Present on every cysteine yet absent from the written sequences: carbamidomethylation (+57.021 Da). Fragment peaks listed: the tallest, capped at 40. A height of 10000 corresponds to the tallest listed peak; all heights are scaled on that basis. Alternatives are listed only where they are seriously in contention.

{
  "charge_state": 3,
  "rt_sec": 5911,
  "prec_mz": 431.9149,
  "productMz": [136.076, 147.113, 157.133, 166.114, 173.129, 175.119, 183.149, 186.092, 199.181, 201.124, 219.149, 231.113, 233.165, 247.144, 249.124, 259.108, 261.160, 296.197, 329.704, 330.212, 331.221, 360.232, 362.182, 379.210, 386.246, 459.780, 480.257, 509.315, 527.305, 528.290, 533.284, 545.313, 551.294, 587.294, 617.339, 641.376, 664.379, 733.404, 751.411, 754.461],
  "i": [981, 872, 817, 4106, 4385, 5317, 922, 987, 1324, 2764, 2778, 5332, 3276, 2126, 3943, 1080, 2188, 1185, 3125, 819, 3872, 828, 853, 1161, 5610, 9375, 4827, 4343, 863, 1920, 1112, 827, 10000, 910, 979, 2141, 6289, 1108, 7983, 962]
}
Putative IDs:
* EFVFLIVDRR (confidence 99%)
Modifications: none
Formula: C61H96N16O15
Precursor mass error: -1.0 ppm
Protein's organism: Bombyx mori
Observed mass: 1292.723 Da
Assigned peaks: 175.119 y1, 331.221 y2, 166.114 y2 2+, 545.313 y4, 329.704 y5 2+, 386.246 y6 2+, 459.780 y7 2+, 509.315 y8 2+, 527.305 y4-H2O, 528.290 y4-NH3, 641.376 y5-NH3, 754.461 y6-NH3, 259.108 b2-H2O, 249.124 a2, 219.149 internal FV-CO, 233.165 internal FL-CO, 247.144 internal FV, 261.160 internal FL

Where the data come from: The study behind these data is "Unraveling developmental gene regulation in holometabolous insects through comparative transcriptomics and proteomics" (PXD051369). Organism: Bombyx mori. Sample conditions: material: whole animal; time: egg, freshly laid (white); stage: egg. The protease used was trypsin. The instrument in this experiment was Orbitrap Exploris 480; ions were fragmented by HCD.